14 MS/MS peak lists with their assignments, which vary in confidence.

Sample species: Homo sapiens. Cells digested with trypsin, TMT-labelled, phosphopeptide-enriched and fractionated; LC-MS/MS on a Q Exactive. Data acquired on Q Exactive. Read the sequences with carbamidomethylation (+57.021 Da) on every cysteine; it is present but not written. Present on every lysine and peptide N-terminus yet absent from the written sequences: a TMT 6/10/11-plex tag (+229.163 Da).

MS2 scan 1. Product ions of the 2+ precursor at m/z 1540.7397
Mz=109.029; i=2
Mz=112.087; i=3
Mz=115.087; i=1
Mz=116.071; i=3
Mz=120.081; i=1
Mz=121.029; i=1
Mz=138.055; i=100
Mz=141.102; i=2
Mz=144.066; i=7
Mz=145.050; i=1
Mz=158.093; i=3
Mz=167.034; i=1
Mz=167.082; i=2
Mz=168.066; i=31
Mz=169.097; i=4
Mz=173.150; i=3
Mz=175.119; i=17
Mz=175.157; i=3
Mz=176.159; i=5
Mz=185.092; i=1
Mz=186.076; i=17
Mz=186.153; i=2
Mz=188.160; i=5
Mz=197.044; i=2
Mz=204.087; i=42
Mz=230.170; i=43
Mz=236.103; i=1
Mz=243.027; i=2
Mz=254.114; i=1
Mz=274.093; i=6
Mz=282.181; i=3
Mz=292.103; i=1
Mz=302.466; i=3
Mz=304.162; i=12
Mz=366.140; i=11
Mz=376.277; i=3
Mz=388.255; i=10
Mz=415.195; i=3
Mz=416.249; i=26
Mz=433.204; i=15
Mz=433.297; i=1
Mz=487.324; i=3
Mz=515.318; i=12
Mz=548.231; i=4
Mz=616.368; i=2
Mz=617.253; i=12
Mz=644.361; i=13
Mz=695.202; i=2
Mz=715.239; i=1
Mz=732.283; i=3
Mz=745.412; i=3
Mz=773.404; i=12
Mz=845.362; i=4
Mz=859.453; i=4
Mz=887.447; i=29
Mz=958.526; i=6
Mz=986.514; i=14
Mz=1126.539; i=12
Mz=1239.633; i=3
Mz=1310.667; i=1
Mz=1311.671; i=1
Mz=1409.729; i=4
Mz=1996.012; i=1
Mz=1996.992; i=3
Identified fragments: none
Peptide candidates: unidentified
Measured neutral mass: 3079.465 Da

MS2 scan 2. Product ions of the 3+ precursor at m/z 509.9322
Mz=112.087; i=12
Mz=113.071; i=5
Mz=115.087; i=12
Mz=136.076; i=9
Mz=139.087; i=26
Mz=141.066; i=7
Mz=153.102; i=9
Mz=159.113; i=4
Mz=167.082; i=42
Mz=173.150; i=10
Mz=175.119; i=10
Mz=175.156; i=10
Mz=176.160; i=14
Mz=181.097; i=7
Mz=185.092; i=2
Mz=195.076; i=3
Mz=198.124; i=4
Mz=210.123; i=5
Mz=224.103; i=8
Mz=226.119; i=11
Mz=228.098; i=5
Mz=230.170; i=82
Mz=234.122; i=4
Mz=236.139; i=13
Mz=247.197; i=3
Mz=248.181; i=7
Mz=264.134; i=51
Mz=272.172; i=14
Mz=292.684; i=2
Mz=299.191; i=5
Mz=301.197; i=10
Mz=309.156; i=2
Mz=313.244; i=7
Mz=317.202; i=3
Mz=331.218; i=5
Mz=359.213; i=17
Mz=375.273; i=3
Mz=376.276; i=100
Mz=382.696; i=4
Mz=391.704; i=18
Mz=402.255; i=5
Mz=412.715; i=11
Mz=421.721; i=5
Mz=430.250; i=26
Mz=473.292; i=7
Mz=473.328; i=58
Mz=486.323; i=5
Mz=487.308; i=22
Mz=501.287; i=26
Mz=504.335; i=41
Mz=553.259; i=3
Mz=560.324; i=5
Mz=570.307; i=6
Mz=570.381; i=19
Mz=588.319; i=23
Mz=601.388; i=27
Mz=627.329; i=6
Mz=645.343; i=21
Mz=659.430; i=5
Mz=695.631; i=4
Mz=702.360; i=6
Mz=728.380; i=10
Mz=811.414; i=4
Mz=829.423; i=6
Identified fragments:
y1+: 376.276
y2+: 504.335
y3+: 601.388
y3++: 301.197
y4++: 391.704
b1+: 359.213
b2+: 430.250
b3+: 501.287
b4+: 588.319
b5+: 645.343
y2-H2O+: 486.323
y2-NH3+: 487.308
y3-NH3++: 292.684
y4-H2O++: 382.696
b4-H2O+: 570.307
b5-H2O+: 627.329
b6-H2O+: 728.380
b7-H3PO4+: 829.423
a1+: 331.218
a2+: 402.255
a3+: 473.292
a4+: 560.324
internal-PQ-CO: 198.124
internal-PQ: 226.119
intact tag: 230.170
Peptide candidates:
1. EAASGTT[Phospho]PQK (0.80)
2. EAASGT[Phospho]TPQK (0.15)
Too few site-determining ions to place the modification firmly.
Measured neutral mass: 1526.775 Da

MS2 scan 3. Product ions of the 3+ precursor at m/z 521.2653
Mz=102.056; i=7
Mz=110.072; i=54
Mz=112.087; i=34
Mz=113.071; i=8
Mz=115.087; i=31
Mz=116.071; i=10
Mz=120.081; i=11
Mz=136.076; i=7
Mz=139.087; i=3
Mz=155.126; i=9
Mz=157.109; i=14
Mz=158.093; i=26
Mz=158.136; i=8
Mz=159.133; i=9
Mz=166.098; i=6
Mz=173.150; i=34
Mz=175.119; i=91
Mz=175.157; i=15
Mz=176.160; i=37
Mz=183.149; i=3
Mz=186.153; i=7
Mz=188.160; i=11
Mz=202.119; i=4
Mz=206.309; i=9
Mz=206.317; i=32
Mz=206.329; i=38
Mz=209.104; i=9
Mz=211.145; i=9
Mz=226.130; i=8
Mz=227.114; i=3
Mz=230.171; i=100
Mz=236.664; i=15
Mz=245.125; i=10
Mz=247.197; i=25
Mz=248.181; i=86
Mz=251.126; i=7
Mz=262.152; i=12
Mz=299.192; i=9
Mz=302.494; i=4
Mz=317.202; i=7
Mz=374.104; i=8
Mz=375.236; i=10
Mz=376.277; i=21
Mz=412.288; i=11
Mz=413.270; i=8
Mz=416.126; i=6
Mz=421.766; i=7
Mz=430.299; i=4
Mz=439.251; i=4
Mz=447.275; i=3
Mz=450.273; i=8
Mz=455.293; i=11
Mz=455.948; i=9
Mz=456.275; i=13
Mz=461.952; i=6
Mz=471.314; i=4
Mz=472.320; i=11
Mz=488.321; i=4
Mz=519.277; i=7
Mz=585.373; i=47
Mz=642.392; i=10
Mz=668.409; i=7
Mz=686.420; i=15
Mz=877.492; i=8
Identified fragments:
y1+: 175.119
y2+: 262.152
y3+: 375.236
y4+: 488.321
y5+: 585.373
y6+: 686.420
y7++: 421.766
y1-H2O+: 157.109
y1-NH3+: 158.093
y2-NH3+: 245.125
y6-H2O+: 668.409
y8-H3PO4++: 456.275
b2-H3PO4+: 455.293
Imm-R-NH3: 112.087
intact tag: 230.171
Peptide candidates:
1. S[Phospho]RS[Phospho]RTPLISR (0.45)
2. SRS[Phospho]RT[Phospho]PLISR (0.45)
3. S[Phospho]RSRT[Phospho]PLISR (0.10)
Too few site-determining ions to place the modification firmly.
Measured neutral mass: 1560.774 Da

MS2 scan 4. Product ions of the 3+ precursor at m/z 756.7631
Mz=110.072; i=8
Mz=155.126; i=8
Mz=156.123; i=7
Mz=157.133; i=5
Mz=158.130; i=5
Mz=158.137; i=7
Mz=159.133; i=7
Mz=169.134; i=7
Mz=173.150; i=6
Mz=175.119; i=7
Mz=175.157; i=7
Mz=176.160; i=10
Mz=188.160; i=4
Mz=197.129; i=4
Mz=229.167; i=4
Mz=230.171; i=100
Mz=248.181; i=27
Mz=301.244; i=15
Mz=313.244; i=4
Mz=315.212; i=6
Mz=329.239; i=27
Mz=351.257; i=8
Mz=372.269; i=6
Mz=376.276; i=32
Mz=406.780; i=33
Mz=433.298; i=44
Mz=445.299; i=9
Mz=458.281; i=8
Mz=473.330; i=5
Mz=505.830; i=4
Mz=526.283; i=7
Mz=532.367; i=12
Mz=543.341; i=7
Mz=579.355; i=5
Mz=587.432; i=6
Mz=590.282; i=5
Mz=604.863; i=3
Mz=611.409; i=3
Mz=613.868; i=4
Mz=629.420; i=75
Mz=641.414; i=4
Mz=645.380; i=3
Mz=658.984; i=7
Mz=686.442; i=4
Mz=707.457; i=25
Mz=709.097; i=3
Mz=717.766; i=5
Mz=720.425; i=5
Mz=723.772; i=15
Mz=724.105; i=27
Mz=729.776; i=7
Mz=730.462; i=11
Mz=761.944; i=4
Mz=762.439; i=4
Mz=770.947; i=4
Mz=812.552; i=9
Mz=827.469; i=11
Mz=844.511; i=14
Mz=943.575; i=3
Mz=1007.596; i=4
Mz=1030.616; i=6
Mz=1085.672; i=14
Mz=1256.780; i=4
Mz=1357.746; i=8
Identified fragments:
y1+: 376.276
y2+: 433.298
y3+: 532.367
y4+: 629.420
y4++: 315.212
y5+: 730.462
y6+: 844.511
y7+: 943.575
y8+: 1030.616
y11+: 1357.746
b1+: 587.432
b2++: 372.269
b4+: 1007.596
y4-H2O+: 611.409
y6-NH3+: 827.469
b3-H3PO4+: 812.552
b3-H3PO4++: 406.780
b5-H3PO4++: 505.830
b7-H3PO4++: 613.868
b9-H3PO4++: 720.425
b10-H3PO4++: 770.947
precursor-H3PO4+++: 723.772
internal-PV-CO: 169.134
internal-PV: 197.129
intact tag: 230.171
precursor-H3PO4+++ isotope: 724.105
Peptide candidates:
1. KRS[Phospho]PTESVNTPVGK picked at isotope +1 (0.99)
Measured neutral mass: 2267.267 Da (M+1 peak)

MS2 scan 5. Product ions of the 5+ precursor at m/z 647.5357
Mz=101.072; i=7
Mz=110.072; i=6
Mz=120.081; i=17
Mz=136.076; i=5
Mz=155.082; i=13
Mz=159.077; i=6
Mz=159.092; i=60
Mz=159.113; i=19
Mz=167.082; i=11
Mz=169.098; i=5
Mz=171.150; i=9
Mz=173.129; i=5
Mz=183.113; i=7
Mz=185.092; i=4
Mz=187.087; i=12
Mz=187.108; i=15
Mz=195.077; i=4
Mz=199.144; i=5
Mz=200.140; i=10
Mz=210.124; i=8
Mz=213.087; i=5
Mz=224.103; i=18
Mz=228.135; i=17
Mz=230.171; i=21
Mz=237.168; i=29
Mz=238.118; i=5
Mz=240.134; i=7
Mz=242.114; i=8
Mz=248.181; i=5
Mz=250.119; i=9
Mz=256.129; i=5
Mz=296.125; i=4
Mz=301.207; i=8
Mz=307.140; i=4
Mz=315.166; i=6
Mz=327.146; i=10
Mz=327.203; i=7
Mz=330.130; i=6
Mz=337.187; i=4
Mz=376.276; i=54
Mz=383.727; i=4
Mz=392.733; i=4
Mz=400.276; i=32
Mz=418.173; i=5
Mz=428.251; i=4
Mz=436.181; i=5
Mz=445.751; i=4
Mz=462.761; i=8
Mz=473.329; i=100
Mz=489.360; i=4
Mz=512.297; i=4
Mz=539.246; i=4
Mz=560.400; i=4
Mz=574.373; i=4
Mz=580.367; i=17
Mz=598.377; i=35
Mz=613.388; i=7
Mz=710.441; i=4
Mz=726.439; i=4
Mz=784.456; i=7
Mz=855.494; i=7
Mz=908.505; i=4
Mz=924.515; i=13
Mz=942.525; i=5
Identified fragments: none
Peptide candidates: no confident match
Measured neutral mass: 3232.642 Da

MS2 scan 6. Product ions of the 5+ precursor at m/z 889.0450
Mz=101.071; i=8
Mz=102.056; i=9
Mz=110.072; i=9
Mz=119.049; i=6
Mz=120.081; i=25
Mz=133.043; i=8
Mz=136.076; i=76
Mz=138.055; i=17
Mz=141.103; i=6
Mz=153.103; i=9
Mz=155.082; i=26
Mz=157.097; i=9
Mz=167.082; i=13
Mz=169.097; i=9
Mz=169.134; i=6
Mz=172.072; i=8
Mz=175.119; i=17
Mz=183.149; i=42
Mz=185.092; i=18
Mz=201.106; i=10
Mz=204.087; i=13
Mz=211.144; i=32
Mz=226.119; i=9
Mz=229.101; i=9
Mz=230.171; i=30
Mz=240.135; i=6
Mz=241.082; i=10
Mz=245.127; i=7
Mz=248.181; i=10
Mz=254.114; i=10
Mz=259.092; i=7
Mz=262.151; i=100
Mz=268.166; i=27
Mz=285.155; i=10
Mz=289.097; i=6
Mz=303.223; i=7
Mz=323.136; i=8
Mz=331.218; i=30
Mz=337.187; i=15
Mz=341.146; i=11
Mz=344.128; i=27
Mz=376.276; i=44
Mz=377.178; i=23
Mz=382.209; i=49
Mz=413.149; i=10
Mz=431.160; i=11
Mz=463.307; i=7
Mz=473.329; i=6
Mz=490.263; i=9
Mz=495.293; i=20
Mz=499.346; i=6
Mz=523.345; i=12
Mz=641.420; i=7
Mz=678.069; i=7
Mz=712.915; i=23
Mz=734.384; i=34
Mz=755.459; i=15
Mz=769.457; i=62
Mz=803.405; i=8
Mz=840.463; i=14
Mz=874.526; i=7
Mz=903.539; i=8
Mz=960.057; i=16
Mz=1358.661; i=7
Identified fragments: none
Peptide candidates: unassigned
Measured neutral mass: 4440.189 Da

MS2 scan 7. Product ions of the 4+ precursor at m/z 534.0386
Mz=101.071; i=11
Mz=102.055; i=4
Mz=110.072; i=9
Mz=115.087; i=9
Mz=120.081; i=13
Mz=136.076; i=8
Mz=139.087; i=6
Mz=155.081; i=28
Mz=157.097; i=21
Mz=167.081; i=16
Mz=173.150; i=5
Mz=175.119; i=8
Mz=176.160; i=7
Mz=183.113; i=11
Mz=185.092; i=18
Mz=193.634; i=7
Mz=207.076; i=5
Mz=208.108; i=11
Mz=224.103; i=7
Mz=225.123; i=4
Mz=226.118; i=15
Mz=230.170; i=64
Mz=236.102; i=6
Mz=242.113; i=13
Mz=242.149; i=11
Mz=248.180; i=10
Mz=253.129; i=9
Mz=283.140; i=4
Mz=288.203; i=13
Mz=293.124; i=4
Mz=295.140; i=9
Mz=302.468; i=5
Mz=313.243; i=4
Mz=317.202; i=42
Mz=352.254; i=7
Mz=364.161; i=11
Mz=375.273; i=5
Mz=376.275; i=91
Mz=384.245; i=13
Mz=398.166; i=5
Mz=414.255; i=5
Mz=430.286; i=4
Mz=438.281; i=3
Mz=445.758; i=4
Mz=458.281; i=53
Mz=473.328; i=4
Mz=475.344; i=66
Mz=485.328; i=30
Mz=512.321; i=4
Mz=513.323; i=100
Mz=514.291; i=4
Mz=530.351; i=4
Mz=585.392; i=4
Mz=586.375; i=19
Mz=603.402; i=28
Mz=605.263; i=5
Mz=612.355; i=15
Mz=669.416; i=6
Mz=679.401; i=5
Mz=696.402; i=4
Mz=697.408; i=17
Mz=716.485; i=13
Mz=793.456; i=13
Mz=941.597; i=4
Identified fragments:
y1+: 376.275
y2+: 475.344
y3+: 603.402
y4+: 716.485
y6+: 941.597
b1+: 317.202
b2+: 414.255
b3+: 513.323
b5+: 697.408
y3-H2O+: 585.392
y3-NH3+: 586.375
b5-H2O+: 679.401
a3+: 485.328
a5+: 669.416
internal-PG: 155.081
internal-PS-CO: 157.097
internal-PS-H2O: 167.081
internal-PS: 185.092
internal-SPG-H2O: 224.103
internal-PQ: 226.118
internal-SPG: 242.113
internal-QL: 242.149
Imm-Q: 101.071
intact tag: 230.170
Peptide candidates:
1. SPVPSPGSSS[Phospho]PQLQVK (0.55)
2. SPVPSPGS[Phospho]SSPQLQVK (0.20)
3. SPVPSPGSS[Phospho]SPQLQVK (0.15)
4. SPVPS[Phospho]PGSSSPQLQVK (0.05)
Too few site-determining ions to place the modification firmly.
Measured neutral mass: 2132.125 Da

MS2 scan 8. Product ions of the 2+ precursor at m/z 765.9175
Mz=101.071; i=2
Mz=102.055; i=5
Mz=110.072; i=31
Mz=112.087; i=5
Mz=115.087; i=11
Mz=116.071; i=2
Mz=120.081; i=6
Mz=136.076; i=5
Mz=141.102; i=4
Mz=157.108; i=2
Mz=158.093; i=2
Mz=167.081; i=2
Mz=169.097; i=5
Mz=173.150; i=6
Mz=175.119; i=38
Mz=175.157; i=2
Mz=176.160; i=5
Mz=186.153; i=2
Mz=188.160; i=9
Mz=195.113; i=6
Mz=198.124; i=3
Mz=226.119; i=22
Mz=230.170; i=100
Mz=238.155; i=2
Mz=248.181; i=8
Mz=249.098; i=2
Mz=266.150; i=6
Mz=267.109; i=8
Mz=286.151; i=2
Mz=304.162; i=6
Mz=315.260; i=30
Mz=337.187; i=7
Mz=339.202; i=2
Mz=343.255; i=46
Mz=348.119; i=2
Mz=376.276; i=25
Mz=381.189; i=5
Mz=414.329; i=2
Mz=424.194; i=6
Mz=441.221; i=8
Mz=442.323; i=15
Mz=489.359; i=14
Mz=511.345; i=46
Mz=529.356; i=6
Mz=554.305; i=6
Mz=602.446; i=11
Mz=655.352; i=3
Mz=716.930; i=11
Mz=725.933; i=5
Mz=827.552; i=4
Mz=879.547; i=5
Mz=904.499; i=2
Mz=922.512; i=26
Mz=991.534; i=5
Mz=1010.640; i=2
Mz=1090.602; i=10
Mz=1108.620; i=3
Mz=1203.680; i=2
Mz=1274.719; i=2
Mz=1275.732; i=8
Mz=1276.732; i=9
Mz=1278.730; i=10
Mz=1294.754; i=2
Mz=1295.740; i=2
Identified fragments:
y1+: 175.119
y2+: 304.162
y3+: 441.221
y4+: 554.305
y5+: 655.352
y8+: 922.512
b1+: 343.255
b2+: 442.323
y1-H2O+: 157.108
y1-NH3+: 158.093
y2-H2O+: 286.151
y3-NH3+: 424.194
y8-H2O+: 904.499
y9-H3PO4+: 991.534
b3-H3PO4+: 511.345
b7-H3PO4+: 879.547
a1+: 315.260
a2+: 414.329
precursor-H3PO4++: 716.930
internal-HE-H2O: 249.098
internal-HE: 267.109
Imm-E: 102.055
Imm-H: 110.072
Imm-R-NH3: 112.087
intact tag: 230.170
Peptide candidates:
1. IVS[Phospho]PGLTIHER (0.99)
Measured neutral mass: 1529.820 Da

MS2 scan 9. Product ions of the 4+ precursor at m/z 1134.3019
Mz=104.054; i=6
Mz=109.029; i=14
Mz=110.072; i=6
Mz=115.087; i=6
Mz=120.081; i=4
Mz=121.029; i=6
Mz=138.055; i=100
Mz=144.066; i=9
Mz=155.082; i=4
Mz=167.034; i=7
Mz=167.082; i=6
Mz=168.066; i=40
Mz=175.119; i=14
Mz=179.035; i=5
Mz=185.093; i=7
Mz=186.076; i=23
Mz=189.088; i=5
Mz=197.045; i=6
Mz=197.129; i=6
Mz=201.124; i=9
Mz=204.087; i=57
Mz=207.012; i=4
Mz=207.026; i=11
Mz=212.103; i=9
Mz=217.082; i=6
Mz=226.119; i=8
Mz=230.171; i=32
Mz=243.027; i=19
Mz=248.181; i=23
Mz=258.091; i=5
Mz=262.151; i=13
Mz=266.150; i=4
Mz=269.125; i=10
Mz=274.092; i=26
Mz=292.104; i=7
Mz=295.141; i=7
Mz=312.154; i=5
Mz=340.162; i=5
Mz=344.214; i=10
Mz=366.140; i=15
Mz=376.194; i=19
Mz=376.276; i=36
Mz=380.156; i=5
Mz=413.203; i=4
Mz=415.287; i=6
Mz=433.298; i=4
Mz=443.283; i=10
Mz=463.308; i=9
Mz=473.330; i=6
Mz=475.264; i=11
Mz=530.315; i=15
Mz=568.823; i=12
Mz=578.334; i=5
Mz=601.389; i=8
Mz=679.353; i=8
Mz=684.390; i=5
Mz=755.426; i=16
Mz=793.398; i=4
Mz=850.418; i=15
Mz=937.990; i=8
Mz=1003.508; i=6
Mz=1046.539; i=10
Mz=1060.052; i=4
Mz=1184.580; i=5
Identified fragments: none
Peptide candidates: no reliable match
Measured neutral mass: 4533.178 Da

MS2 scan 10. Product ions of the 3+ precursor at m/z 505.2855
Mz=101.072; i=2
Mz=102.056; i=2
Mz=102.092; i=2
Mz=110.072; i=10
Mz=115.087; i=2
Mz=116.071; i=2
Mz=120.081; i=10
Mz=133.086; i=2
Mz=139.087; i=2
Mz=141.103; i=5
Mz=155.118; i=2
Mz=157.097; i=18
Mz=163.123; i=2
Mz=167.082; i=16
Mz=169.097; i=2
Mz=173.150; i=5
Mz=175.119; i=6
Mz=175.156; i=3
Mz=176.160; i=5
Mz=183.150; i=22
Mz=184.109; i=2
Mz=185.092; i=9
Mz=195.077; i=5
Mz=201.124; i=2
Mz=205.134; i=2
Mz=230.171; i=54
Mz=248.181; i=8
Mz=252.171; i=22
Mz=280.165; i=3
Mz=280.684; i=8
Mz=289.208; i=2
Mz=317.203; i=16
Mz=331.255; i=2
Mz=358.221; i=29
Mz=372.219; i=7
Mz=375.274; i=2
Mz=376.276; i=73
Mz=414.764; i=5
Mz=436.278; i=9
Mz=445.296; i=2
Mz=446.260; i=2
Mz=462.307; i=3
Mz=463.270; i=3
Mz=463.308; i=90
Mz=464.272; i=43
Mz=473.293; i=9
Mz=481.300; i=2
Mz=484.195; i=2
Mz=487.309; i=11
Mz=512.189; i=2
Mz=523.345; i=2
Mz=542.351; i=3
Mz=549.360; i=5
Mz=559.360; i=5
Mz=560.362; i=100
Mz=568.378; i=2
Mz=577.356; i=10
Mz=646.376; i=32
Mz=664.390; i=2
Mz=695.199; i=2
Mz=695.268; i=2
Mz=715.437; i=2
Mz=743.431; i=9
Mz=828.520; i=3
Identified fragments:
y1+: 376.276
y2+: 463.308
y3+: 560.362
y3++: 280.684
b1+: 317.203
b2+: 464.272
b3+: 577.356
y2-H2O+: 445.296
y3-H2O+: 542.351
b2-H2O+: 446.260
b4-H3PO4+: 646.376
b5-H3PO4+: 743.431
a1+: 289.208
a2+: 436.278
a3+: 549.360
internal-PS-CO: 157.097
internal-PS-H2O: 167.082
internal-PS: 185.092
Imm-F: 120.081
intact tag: 230.171
Peptide candidates:
1. SFIS[Phospho]PIPSK (0.99)
Measured neutral mass: 1512.835 Da

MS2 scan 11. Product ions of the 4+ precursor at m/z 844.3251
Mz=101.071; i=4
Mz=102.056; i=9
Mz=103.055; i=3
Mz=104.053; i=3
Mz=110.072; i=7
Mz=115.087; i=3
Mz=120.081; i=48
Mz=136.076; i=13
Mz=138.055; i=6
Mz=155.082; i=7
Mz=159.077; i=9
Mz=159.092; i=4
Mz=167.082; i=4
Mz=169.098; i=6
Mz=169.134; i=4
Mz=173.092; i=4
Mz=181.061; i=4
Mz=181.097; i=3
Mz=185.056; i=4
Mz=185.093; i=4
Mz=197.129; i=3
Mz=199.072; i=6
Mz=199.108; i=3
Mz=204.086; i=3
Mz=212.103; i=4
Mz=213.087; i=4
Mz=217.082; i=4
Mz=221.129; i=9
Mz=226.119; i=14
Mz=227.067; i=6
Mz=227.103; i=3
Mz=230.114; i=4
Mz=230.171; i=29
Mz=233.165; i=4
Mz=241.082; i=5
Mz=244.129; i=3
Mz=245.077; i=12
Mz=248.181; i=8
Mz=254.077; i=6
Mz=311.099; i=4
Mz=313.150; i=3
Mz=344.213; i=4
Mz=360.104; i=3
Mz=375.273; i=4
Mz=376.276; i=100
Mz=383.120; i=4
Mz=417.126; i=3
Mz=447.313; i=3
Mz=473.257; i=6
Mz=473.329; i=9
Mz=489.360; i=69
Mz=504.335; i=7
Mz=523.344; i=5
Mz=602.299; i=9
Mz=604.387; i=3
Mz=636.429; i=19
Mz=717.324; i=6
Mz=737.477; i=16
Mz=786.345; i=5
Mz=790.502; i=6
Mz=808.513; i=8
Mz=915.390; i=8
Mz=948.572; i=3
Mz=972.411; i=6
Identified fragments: none
Peptide candidates: unidentified
Measured neutral mass: 3373.271 Da

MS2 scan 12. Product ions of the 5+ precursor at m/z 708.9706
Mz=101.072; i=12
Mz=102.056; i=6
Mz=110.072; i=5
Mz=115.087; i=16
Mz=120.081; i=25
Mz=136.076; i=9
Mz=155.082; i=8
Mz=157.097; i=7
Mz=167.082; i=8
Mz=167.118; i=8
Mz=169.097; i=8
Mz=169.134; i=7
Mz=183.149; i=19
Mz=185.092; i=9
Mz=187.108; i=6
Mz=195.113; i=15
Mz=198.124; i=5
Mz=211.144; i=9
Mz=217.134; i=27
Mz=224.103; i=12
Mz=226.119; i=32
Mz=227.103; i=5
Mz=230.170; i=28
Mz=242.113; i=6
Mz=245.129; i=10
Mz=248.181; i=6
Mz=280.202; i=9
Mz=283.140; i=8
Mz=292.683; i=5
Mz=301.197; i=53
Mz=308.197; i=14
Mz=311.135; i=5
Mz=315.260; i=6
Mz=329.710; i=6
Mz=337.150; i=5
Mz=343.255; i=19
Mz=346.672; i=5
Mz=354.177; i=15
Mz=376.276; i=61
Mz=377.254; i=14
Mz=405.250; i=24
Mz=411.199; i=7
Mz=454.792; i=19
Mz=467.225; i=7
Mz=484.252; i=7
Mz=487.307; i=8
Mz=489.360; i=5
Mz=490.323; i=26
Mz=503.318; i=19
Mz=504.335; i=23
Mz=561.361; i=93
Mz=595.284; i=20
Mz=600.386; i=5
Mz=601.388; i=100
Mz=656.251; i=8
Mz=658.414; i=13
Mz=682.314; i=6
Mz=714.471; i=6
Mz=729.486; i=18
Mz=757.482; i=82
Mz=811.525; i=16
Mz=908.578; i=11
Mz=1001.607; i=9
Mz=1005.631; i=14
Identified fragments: none
Peptide candidates: no reliable match
Measured neutral mass: 3539.817 Da

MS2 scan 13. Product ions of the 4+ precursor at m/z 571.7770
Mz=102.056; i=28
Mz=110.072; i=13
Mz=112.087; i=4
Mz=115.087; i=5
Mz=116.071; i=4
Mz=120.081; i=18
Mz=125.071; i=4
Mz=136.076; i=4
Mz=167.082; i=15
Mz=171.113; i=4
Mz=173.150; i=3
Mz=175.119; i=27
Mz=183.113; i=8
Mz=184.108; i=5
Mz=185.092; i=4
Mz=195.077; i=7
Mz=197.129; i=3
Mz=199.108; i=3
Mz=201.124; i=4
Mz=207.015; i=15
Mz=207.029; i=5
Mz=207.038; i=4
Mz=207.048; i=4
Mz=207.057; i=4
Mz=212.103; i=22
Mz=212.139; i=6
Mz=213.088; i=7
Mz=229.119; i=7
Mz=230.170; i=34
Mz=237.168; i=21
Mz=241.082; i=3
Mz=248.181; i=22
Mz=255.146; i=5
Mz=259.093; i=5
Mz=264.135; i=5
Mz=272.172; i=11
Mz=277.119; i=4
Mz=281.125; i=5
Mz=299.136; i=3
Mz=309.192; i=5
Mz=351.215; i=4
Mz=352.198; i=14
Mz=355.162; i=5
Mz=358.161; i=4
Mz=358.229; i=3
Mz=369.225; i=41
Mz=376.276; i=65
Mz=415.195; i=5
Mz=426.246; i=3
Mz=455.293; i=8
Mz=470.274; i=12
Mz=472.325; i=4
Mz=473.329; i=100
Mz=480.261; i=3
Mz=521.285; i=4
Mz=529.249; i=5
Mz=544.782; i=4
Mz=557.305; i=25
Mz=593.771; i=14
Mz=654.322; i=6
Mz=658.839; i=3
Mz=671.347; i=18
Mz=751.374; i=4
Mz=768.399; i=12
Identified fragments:
y1+: 175.119
y2+: 272.172
y3+: 369.225
y4+: 470.274
y5+: 557.305
y6+: 671.347
y7+: 768.399
b4++: 415.195
b6++: 529.249
b7++: 593.771
y2-NH3+: 255.146
y3-H2O+: 351.215
y3-NH3+: 352.198
y6-NH3+: 654.322
y7-NH3+: 751.374
b2-H3PO4+: 455.293
b6-H3PO4++: 480.261
b7-H3PO4++: 544.782
b9-H3PO4++: 658.839
internal-PNS-H2O: 281.125
internal-PNS: 299.136
internal-EVE: 358.161
Imm-E: 102.056
Imm-R-NH3: 112.087
Imm-F: 120.081
intact tag: 230.170
Peptide candidates:
1. RS[Phospho]FEVEEVETPNSTPPR picked at isotope +1 (0.99)
Measured neutral mass: 2283.079 Da (M+1 peak)

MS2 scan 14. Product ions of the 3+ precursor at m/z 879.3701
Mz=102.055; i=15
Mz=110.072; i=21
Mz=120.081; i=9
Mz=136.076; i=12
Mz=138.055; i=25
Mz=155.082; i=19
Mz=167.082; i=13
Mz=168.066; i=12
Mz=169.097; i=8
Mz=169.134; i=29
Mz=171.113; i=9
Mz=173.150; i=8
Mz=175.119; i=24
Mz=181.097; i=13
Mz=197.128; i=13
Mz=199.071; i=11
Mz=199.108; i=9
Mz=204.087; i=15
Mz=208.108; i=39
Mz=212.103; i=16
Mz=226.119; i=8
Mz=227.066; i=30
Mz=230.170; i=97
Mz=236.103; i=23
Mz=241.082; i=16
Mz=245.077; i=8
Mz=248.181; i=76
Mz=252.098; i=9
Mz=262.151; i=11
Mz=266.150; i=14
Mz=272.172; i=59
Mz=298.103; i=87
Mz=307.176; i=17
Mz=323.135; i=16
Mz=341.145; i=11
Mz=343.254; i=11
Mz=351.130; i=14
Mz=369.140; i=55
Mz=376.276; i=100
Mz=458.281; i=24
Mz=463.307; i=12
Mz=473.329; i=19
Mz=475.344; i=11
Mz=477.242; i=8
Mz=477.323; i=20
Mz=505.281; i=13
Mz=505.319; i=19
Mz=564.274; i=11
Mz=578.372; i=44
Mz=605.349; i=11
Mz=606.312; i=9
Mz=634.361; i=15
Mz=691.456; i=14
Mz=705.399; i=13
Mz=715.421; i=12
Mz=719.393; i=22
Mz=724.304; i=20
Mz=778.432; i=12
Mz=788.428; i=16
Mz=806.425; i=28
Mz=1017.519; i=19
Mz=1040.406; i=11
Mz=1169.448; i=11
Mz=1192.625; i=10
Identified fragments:
y1+: 175.119
y2+: 262.151
y4+: 477.242
y5+: 564.274
y6+: 724.304
y9+: 1040.406
y10+: 1169.448
b1+: 343.254
b2+: 458.281
b3+: 605.349
b4+: 719.393
b5+: 806.425
b8+: 1017.519
a5+: 778.432
Imm-E: 102.055
Imm-F: 120.081
intact tag: 230.170
Peptide candidates:
1. LDFNSPGGSS[Phospho]PVENSDCSTNSR (0.75)
2. LDFNSPGGS[Phospho]SPVENSDCSTNSR (0.10)
Too few site-determining ions to place the modification firmly.
Measured neutral mass: 2635.088 Da